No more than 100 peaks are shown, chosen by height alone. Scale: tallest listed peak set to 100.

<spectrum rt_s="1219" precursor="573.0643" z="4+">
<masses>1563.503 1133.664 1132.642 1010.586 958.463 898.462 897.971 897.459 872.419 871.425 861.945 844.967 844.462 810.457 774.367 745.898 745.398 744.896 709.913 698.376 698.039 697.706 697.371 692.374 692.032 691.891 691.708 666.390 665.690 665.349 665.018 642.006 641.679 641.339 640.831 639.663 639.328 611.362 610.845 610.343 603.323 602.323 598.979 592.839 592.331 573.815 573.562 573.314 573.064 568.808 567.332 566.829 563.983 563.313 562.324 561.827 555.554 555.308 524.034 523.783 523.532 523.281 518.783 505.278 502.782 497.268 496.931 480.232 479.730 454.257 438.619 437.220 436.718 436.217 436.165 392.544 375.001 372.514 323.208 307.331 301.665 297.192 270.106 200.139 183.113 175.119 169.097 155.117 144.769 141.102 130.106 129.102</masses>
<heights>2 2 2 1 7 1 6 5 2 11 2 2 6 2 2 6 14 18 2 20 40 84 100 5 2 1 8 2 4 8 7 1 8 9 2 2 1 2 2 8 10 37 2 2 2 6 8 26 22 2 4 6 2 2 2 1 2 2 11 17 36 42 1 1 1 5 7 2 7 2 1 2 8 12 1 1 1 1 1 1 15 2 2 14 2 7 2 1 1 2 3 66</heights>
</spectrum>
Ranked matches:
1) AKPAKAANRTPPKSPGDPSKDR, probability 99%
PTMs: none | Molecular formula: C97H165N33O31 | Theoretical neutral mass: 2288.2349 Da | Mass error: -3.0 ppm | Intensity explained: 75% | Bond coverage: 13 of 21 | From protein: Tubulin polymerization-promoting protein (TPPP, O94811) | Position in protein: 5-26 | Neutral mass: 2288.228 Da
Identified fragments:
  175.119 y1
  505.278 y4
  169.097 y4³⁺
  602.323 y5
  301.665 y5²⁺
  774.367 y7
  871.425 y8
  436.217 y8²⁺
  958.463 y9
  479.730 y9²⁺
  640.831 y12²⁺
  861.945 y16²⁺
  897.459 y17²⁺
  641.339 y18³⁺
  665.018 y19³⁺
  697.371 y20³⁺
  523.281 y20⁴⁺
  555.308 y21⁴⁺
  200.139 b2
  297.192 b3
  666.390 b13²⁺
  709.913 b14²⁺
  844.462 b17²⁺
  563.313 b17³⁺
  183.113 b2-NH3
  568.808 precursor-NH3⁴⁺
  573.064 precursor⁴⁺
  270.106 int. PGD
  323.208 int. PPK
  436.718 y8²⁺ M+1
  437.220 y8²⁺ M+2
  480.232 y9²⁺ M+1
  523.532 y20⁴⁺ M+1
  523.783 y20⁴⁺ M+2
  524.034 y20⁴⁺ M+3
  555.554 y21⁴⁺ M+1
  573.314 precursor⁴⁺ M+1
  573.562 precursor⁴⁺ M+2
  573.815 precursor⁴⁺ M+3
  603.323 y5 M+1
  641.679 y18³⁺ M+1
  665.349 y19³⁺ M+1
  697.706 y20³⁺ M+1
  698.039 y20³⁺ M+2
  698.376 y20³⁺ M+3
  844.967 b17²⁺ M+1

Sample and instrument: The sample was sourced from Homo sapiens. Enzyme: trypsin. Fragmentation was carried out by HCD.